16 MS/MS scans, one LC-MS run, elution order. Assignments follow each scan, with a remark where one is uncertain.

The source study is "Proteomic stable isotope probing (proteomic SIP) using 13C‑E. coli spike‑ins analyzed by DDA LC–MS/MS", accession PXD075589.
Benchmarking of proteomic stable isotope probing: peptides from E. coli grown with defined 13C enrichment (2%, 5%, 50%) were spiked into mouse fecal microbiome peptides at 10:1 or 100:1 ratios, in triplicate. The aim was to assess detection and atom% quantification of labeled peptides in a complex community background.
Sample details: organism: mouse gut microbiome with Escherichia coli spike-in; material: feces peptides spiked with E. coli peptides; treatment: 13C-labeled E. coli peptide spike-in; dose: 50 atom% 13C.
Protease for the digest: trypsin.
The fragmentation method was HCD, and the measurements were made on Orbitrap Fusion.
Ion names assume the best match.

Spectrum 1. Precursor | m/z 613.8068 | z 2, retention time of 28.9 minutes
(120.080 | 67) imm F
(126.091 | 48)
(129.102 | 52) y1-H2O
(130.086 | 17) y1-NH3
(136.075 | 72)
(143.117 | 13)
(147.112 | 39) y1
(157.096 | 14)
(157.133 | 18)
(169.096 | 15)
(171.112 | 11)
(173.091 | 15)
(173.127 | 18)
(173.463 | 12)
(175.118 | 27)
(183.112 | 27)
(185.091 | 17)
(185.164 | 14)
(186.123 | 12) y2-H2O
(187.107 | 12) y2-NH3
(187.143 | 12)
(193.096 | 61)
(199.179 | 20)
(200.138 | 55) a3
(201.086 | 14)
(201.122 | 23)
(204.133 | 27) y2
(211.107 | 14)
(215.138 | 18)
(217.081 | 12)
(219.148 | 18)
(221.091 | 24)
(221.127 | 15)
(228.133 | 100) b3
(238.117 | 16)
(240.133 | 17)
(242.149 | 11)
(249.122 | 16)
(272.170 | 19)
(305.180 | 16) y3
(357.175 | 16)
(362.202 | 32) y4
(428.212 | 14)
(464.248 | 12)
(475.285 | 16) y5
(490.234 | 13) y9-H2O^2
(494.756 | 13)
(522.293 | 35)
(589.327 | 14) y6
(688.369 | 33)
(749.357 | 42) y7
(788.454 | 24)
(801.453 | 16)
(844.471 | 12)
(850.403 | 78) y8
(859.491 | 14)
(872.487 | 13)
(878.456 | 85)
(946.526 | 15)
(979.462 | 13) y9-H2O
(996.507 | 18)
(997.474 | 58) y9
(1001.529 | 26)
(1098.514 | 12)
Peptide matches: {"AGVFTC(cam)NLGTGK selected as M+2": "90%"}
Elemental formula: C52H85N15O17S

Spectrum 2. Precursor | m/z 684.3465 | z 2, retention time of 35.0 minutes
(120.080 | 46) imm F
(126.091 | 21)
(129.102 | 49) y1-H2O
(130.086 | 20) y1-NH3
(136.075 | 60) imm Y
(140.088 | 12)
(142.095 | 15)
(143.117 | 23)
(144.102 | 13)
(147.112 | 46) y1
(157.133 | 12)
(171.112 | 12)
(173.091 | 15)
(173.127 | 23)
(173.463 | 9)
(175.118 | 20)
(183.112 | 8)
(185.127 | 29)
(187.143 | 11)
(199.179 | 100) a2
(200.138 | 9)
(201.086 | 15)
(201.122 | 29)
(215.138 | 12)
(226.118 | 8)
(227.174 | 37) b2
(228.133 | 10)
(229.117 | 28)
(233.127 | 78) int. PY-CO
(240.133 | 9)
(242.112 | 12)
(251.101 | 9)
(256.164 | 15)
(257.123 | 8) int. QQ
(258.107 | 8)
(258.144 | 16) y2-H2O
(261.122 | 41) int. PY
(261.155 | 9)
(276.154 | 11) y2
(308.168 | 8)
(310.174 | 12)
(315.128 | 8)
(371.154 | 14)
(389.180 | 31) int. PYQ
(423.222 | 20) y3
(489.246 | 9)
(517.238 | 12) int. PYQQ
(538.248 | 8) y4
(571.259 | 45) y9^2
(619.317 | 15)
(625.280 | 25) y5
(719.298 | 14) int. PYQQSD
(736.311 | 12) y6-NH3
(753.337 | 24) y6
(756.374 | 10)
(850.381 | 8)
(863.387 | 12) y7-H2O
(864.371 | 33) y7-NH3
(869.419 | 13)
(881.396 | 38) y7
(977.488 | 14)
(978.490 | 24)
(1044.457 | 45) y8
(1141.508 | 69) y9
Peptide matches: {"ILPYQQSDFEK": "75%"}

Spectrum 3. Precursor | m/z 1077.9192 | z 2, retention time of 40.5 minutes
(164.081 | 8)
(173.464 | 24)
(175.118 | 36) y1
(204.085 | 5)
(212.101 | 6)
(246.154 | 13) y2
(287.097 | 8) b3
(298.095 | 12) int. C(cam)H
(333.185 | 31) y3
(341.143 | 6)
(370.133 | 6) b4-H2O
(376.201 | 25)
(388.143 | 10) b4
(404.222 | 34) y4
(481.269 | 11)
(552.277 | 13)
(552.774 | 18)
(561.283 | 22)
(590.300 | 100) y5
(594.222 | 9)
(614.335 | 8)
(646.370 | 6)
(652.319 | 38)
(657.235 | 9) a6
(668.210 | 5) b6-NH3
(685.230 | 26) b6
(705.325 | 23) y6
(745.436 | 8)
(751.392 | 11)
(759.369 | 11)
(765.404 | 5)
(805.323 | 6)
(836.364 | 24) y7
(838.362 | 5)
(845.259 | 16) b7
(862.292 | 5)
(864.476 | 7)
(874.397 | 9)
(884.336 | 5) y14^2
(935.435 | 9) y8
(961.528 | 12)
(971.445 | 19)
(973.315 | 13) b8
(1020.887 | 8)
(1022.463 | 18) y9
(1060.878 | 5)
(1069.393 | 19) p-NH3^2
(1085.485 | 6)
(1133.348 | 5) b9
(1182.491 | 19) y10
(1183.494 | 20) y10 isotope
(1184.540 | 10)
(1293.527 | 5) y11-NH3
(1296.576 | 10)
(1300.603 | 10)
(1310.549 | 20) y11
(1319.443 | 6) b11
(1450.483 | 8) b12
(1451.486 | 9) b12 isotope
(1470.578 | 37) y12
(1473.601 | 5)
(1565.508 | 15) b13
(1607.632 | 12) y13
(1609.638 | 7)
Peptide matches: {"N(deam)GNTC(cam)HC(cam)QC(cam)SVMDWASAR": "60%", "NGN(deam)TC(cam)HC(cam)QC(cam)SVMDWASAR": "30%"}
Too few site-determining ions to place the modification firmly.

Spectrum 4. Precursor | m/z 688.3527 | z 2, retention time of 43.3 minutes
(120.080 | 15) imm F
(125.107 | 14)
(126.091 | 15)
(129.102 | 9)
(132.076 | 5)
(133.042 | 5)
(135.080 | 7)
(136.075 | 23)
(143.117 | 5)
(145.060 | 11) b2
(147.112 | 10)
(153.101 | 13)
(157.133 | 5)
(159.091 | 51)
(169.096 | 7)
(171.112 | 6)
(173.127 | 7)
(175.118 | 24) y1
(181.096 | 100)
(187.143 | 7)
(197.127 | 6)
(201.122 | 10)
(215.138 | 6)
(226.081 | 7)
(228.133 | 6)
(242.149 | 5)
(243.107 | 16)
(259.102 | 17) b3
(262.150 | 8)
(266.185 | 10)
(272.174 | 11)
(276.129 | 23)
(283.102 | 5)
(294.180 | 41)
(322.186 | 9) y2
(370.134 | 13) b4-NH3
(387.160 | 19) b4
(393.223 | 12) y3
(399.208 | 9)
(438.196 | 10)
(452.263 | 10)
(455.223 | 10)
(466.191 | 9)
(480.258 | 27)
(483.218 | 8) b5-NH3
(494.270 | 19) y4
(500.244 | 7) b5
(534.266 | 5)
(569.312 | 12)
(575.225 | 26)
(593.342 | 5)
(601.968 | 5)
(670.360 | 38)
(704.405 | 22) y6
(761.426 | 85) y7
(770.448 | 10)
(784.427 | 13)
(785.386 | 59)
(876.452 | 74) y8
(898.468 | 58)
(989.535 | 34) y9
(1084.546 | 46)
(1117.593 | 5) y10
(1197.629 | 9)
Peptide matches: {"SGNQLDGPITAFR": "99%"}
Elemental formula: C59H94N18O20

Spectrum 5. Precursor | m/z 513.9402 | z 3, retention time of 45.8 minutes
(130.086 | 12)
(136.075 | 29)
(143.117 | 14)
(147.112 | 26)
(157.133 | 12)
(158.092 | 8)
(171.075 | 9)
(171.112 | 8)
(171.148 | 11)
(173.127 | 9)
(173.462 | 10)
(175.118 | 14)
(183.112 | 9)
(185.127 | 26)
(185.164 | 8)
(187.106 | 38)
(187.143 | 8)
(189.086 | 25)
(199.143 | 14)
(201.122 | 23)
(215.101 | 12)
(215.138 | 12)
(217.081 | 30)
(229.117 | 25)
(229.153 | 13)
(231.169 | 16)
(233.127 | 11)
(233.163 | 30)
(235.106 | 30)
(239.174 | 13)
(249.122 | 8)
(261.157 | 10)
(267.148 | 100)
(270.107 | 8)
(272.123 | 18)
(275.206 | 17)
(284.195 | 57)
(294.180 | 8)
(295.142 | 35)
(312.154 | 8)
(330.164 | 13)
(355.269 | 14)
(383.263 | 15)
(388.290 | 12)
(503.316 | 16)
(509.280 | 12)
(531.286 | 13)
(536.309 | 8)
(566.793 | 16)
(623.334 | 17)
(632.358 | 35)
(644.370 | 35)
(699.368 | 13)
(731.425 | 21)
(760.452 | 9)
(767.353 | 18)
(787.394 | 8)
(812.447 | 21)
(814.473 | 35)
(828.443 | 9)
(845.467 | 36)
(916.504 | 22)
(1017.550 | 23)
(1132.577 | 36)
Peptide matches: unassigned

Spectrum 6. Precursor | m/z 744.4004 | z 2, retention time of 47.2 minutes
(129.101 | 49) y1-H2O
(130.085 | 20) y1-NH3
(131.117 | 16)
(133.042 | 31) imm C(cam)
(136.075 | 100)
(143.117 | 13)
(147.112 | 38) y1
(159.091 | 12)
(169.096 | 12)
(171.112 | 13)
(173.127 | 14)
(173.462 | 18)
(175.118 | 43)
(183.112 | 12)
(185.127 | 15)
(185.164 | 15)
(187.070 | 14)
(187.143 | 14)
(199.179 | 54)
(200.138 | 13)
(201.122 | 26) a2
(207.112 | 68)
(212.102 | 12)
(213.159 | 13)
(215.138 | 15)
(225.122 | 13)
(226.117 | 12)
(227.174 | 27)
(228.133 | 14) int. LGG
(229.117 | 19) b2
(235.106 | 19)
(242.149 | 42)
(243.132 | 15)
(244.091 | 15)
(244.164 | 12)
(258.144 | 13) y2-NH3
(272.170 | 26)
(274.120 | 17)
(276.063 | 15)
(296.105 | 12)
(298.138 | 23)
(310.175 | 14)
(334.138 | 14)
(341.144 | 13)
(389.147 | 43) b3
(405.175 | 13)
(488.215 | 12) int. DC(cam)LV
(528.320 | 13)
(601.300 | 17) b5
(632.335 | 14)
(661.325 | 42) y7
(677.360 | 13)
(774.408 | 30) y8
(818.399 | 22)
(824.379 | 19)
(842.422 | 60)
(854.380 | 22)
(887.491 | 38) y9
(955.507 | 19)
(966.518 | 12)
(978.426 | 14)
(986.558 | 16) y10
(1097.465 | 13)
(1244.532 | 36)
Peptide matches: {"LDC(cam)LVILGGNGTQK": "50%", "LDC(cam)IVILGGNGTQK": "50%"}
Leucine and isoleucine cannot be told apart here.

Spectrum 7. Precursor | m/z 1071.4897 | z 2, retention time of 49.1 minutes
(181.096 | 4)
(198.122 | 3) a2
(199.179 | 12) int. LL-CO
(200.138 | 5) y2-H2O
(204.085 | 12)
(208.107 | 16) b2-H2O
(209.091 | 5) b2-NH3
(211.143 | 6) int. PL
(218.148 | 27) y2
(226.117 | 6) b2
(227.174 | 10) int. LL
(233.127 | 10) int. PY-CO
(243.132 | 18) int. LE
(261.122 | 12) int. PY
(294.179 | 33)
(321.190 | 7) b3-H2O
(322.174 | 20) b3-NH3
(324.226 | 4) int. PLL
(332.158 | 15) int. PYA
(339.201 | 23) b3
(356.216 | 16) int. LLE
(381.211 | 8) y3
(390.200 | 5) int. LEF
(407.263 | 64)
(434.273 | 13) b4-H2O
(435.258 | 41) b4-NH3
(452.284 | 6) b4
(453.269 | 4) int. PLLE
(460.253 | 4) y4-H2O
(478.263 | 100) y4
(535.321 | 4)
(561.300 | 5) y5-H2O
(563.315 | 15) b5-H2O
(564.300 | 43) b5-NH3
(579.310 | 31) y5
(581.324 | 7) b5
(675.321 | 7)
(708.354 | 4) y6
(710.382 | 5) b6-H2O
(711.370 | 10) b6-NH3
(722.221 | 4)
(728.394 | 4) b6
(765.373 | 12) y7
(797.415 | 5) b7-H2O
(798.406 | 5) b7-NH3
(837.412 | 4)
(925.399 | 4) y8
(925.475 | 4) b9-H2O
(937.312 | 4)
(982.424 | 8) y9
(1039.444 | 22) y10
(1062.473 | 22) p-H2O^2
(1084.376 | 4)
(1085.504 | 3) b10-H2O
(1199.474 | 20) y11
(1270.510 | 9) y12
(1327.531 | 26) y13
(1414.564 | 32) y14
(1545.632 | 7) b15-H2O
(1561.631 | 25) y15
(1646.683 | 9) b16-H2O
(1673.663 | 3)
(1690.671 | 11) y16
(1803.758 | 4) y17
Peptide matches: {"QPLLEFSGAC(cam)GGC(cam)GETPYAK": "75%"}

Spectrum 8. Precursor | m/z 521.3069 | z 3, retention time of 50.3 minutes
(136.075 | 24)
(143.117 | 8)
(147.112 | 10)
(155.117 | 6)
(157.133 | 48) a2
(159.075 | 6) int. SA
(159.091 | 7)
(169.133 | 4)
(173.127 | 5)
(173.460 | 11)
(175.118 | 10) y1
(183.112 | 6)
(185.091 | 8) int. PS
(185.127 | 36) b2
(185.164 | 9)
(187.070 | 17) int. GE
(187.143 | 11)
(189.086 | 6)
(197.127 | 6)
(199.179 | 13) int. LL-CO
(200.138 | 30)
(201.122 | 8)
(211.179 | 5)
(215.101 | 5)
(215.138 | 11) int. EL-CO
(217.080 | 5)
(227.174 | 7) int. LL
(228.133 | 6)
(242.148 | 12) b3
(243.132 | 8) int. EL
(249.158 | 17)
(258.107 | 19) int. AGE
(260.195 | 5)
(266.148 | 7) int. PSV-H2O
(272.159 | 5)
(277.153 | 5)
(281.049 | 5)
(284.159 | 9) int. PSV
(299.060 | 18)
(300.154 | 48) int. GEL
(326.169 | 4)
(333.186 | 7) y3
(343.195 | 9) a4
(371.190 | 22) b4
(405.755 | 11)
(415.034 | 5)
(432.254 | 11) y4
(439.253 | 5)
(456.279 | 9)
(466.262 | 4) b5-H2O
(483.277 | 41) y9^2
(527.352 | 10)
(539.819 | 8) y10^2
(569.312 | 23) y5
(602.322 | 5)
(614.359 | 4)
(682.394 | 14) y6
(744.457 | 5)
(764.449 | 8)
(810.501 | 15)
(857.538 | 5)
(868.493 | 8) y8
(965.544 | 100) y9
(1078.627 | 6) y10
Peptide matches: {"IAGELLPSVIHVSAR": "75%"}

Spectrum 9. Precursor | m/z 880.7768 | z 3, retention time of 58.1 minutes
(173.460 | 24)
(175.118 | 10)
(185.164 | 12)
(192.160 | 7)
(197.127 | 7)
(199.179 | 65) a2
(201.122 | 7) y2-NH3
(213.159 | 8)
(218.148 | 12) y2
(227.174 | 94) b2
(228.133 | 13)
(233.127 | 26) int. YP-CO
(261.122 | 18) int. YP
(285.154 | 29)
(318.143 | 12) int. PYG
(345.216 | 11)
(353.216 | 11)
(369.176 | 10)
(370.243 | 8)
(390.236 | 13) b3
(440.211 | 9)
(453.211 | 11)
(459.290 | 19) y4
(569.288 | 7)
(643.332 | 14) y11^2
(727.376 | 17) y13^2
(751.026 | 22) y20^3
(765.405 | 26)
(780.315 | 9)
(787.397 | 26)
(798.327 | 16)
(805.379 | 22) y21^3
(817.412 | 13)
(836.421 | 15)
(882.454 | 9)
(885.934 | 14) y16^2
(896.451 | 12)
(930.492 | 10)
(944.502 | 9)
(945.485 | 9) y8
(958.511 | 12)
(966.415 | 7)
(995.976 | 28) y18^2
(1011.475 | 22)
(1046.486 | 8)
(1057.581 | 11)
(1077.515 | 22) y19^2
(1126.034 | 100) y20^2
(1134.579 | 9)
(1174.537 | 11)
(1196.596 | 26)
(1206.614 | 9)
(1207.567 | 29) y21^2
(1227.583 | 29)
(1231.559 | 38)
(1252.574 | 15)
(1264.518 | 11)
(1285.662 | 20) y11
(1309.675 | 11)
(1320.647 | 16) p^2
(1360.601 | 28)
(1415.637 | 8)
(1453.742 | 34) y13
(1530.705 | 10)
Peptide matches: {"LLYPYGYTSEPAPDKEELDQLAK": "90%"}
Elemental formula: C121H182N26O40

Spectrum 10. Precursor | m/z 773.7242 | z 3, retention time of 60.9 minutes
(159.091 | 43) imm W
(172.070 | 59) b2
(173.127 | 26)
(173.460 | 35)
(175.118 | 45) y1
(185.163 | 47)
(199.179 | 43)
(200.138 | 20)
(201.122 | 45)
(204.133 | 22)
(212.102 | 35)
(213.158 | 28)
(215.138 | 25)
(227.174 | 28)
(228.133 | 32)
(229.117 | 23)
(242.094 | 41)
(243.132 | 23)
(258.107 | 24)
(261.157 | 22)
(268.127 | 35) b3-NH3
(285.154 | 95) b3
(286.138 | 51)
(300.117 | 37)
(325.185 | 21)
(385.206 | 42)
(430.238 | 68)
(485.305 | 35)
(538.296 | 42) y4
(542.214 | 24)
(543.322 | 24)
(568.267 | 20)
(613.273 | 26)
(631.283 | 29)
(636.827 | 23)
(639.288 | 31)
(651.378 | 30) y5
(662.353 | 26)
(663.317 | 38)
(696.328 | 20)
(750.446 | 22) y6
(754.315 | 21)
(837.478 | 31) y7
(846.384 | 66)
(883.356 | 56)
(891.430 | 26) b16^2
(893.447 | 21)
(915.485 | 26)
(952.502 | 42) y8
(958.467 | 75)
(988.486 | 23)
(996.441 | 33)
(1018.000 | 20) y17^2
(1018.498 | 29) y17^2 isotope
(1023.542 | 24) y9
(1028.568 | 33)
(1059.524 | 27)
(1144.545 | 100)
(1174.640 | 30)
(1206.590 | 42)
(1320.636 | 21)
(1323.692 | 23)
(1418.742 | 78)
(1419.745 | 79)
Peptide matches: {"NGIYSPHWNLNAN(deam)SVIYVTR": "90%"}
Elemental formula: C105H155N29O31

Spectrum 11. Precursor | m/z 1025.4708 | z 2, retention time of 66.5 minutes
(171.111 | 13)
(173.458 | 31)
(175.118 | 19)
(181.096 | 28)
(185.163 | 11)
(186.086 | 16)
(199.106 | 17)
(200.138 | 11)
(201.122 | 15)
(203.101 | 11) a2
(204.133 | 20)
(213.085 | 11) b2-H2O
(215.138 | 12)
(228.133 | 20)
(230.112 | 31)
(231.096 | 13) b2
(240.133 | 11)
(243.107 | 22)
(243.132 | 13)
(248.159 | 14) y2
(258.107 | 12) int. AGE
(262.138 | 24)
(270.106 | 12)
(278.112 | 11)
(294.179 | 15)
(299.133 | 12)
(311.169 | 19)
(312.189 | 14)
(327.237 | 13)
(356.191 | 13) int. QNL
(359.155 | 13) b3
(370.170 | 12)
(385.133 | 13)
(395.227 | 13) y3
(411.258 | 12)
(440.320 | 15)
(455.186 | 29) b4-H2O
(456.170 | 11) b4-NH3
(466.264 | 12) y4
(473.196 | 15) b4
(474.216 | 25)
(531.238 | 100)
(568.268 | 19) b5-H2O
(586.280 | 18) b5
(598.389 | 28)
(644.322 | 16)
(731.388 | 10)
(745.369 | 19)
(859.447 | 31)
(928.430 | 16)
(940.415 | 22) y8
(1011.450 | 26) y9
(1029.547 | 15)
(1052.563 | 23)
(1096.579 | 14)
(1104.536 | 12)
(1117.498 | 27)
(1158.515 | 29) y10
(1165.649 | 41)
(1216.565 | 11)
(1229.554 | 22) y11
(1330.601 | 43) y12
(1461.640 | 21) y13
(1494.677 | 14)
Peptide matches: {"TEQNLMTAFAGEC(cam)QAFTK selected as M+3": "99%"}
Elemental formula: C87H135N23O30S2

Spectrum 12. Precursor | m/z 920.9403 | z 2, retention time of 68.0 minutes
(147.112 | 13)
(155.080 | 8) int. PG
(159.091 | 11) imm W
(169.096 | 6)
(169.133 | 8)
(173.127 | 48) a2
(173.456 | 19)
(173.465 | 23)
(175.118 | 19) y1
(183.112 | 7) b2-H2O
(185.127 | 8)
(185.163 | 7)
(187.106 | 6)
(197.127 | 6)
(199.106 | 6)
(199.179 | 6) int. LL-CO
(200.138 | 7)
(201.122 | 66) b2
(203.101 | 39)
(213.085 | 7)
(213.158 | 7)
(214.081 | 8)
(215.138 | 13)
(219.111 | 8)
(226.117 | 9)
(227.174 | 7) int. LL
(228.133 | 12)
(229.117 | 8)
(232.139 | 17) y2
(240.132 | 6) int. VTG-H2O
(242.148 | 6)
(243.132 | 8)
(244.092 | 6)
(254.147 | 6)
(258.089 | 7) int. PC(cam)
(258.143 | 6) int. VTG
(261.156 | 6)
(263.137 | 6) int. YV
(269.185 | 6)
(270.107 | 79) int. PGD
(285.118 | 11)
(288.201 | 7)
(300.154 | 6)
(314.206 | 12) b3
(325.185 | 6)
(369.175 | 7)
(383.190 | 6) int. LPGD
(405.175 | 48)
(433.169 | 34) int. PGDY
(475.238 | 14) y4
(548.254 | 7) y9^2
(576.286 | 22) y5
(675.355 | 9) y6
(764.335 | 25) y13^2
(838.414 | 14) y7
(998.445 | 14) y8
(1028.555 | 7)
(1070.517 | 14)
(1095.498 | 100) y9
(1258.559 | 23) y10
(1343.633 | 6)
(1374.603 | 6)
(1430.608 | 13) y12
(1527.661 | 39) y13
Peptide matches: {"SLLPGDYPC(cam)YVTGWGR": "99%"}
Elemental formula: C84H121N21O24S

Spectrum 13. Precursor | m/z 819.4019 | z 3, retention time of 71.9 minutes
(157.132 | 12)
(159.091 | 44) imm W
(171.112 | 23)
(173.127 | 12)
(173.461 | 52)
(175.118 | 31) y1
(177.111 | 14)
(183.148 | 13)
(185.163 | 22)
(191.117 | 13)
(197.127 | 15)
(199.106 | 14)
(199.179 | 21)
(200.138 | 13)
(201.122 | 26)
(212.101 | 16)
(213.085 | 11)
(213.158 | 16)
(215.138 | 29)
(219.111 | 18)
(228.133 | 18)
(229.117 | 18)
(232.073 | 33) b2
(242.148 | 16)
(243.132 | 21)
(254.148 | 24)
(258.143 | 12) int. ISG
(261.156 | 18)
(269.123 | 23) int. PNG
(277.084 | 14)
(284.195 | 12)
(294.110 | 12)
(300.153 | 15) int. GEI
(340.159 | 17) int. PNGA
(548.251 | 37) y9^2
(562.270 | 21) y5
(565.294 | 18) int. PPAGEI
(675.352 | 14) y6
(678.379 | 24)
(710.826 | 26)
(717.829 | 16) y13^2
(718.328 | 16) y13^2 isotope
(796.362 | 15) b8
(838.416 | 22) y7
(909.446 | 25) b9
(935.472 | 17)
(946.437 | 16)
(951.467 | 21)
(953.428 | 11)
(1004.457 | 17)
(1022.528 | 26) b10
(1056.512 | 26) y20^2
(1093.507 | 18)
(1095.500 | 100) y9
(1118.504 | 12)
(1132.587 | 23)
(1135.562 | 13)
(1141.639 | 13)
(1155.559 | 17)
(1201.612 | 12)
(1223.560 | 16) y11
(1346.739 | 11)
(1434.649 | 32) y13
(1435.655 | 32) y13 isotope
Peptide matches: {"AC(cam)LPPAGEILPNGAPC(cam)YISGWGR": "99%"}
Elemental formula: C109H166N30O31S2

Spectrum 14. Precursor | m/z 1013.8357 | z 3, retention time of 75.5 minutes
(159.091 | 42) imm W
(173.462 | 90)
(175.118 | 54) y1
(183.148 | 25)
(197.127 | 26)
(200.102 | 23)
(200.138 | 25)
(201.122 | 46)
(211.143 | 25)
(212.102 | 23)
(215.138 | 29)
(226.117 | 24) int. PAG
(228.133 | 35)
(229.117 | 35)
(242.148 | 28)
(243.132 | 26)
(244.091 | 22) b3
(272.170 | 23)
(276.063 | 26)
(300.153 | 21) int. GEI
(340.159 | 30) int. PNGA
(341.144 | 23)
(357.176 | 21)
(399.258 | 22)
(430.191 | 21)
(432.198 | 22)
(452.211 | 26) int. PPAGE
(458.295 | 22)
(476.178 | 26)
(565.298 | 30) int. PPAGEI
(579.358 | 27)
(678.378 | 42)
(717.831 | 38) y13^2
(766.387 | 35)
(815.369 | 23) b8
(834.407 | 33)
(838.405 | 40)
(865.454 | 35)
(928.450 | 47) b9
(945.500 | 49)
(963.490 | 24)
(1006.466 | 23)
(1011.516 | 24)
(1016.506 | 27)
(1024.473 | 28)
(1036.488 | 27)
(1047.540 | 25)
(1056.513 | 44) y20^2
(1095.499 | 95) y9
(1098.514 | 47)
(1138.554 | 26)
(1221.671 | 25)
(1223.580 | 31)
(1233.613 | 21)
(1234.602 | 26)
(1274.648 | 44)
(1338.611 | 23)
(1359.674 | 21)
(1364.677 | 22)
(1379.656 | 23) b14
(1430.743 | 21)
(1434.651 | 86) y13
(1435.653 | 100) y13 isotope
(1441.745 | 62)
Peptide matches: {"GDAVQLAC(cam)LPPAGEILPNGAPC(cam)YISGWGR": "90%"}
Elemental formula: C134H207N37O40S2

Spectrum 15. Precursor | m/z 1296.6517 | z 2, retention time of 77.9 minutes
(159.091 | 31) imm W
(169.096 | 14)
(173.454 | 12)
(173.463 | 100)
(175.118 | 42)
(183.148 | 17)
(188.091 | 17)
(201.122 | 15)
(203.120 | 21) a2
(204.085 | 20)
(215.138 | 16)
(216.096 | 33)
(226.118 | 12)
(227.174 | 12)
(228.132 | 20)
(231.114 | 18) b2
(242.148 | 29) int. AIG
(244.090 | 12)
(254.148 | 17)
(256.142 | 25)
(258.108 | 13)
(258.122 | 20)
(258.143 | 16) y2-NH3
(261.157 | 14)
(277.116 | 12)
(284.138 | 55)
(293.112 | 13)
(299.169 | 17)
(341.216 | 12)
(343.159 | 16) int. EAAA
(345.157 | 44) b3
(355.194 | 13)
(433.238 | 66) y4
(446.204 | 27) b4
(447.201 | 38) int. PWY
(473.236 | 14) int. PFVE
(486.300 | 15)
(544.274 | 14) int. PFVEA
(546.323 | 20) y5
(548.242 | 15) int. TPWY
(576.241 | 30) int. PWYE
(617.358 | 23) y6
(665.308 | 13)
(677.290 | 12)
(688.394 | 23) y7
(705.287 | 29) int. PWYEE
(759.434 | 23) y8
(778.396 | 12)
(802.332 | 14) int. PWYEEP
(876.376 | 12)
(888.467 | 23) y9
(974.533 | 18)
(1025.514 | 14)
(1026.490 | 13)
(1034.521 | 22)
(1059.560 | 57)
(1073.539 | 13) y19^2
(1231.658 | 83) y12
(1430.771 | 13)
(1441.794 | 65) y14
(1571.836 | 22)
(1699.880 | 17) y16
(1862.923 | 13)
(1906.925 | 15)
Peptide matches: {"MVNTPWYEEPIPFVEAAAIGTQK selected as M+1": "99%"}
Elemental formula: C120H179N27O35S

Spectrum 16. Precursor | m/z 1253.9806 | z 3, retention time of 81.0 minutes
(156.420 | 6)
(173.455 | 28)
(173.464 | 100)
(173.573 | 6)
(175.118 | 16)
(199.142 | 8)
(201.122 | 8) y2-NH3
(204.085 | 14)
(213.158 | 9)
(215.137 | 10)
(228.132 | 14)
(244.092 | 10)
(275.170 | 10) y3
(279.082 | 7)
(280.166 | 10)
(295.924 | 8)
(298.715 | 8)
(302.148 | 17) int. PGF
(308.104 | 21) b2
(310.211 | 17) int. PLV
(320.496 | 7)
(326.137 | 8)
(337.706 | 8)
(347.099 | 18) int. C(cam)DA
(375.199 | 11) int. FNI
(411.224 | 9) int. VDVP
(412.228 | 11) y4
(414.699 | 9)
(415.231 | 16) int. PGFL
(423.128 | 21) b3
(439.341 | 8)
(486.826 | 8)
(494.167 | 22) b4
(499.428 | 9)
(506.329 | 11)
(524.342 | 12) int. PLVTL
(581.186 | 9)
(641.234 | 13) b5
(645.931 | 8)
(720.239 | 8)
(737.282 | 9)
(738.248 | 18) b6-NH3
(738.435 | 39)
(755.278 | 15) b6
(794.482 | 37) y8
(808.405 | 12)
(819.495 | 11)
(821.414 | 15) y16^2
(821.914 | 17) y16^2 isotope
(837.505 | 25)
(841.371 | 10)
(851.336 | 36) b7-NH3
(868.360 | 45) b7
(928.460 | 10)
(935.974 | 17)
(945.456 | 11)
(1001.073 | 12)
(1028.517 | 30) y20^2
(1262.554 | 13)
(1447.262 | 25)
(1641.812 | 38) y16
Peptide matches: {"FC(cam)DAFNIPLVTLVDVPGFLPGTGQEYN(deam)GVILHGAK": "90%"}
Elemental formula: C174H263N41O50S